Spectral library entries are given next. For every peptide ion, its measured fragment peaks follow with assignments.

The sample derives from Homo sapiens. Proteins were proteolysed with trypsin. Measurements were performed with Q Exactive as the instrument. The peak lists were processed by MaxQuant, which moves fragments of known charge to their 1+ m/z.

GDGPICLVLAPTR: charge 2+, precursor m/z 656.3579
101.071	2;
110.071	1;
115.086	3;
120.081	2;
127.050	2;
127.087	7 = int(GP-CO);
130.065	4;
136.076	5;
145.060	2 = a2;
155.081	13 = int(GP);
159.091	5;
172.108	3;
173.056	2 = b2;
175.119	10 = y1;
183.149	15 = int(PI-CO);
211.144	3 = int(PI);
213.159	2 = int(LV);
217.100	4 = int(IC);
230.077	2 = b3;
240.170	5;
243.133	3;
246.155	3;
268.165	3 = int(GPI);
270.108	2 = int(DGP);
281.124	9;
298.139	2;
309.120	4 = b4-H2O;
314.152	7 = int(PIC);
316.168	4 = int(CLV);
327.130	5 = b4;
337.186	2;
349.186	4;
356.191	12 = y3-NH3;
365.182	2;
371.175	5 = int(GPIC);
373.219	21 = y3;
377.182	2;
394.209	10;
412.220	5 = a5;
422.201	3 = b5-H2O;
427.235	8 = int(PICL);
440.209	3 = b5;
444.257	32 = y4;
456.261	2;
464.195	1;
484.257	5;
497.212	3;
515.227	2 = a6;
525.215	4 = b6-H2O;
526.307	2 = int(PICLV);
543.223	2 = b6;
557.340	49 = y5;
560.279	10;
583.329	2;
638.294	3 = b7-H2O;
659.342	6;
709.357	1;
737.363	2 = b8-H2O;
755.371	1 = b8;
769.492	45 = y7;
822.412	2;
823.412	3;
855.492	2;
872.501	100 = y8;
985.588	17 = y9;
1082.636	3 = y10;
1139.653	2 = y11
Estimated probability: 99%